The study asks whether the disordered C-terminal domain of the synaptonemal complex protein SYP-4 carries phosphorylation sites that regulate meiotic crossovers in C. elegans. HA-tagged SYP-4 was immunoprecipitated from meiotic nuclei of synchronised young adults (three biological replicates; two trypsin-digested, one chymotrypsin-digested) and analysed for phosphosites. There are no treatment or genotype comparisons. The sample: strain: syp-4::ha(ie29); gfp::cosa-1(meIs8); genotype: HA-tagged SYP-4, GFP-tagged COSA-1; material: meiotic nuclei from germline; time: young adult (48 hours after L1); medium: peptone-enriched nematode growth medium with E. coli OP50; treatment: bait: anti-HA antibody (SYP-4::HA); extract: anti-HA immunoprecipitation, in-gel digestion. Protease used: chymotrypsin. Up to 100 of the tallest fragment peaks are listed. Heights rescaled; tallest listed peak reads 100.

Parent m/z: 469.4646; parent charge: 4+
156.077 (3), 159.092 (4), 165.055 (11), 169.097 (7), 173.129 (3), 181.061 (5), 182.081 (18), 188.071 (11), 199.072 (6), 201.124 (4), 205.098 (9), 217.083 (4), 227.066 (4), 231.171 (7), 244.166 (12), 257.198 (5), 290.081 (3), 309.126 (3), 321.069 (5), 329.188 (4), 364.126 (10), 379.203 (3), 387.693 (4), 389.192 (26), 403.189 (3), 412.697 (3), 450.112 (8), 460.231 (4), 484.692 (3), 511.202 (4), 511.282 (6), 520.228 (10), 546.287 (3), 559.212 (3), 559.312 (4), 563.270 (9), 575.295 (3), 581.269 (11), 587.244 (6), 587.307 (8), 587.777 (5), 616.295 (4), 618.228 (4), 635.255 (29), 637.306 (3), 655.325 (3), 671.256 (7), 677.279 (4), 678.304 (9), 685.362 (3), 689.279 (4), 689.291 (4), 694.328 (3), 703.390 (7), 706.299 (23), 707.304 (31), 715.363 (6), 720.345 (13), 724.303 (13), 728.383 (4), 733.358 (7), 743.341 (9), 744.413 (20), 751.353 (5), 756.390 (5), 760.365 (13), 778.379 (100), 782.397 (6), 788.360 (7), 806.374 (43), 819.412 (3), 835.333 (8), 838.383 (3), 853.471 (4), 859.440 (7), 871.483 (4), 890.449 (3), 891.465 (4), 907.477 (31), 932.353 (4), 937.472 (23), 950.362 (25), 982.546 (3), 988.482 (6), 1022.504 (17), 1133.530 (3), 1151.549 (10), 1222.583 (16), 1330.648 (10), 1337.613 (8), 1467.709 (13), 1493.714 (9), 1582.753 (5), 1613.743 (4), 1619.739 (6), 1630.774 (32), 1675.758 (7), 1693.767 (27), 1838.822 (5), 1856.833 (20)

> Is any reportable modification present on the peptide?
The answer is no.

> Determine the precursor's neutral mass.
In daltons, 1873.829, from (m/z − 1.00728) × 4.

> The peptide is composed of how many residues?
Its length is 16 residues.

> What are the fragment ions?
[(182.081, "y1 +Y"), (581.269, "y5"), (907.477, "y8 +AVR"), (1022.504, "y9 +D"), (1151.549, "y10 +E"), (1222.583, "y11 +A"), (1337.613, "y12 +D"), (1493.714, "y13 +R"), (1630.774, "y14 +H"), (724.303, "b6"), (484.692, "b8++ +ED"), (1693.767, "b15"), (720.345, "y6-NH3"), (819.412, "y7-NH3"), (890.449, "y8-NH3"), (1133.530, "y10-H2O"), (1613.743, "y14-NH3"), (227.066, "b2-H2O"), (364.126, "b3-H2O"), (520.228, "b4-H2O"), (635.255, "b5-H2O"), (706.299, "b6-H2O"), (835.333, "b7-H2O"), (950.362, "b8-H2O"), (511.202, "b9-H2O++"), (1675.758, "b15-H2O"), (838.383, "b15-H2O++"), (217.083, "a2")]

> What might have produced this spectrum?
EDHRDAEDAVRARDGY (prob. 0.99)

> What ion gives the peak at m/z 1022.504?
m/z 1022.504 is y9: the last 9 residues (DAVRARDGY), charge 1+.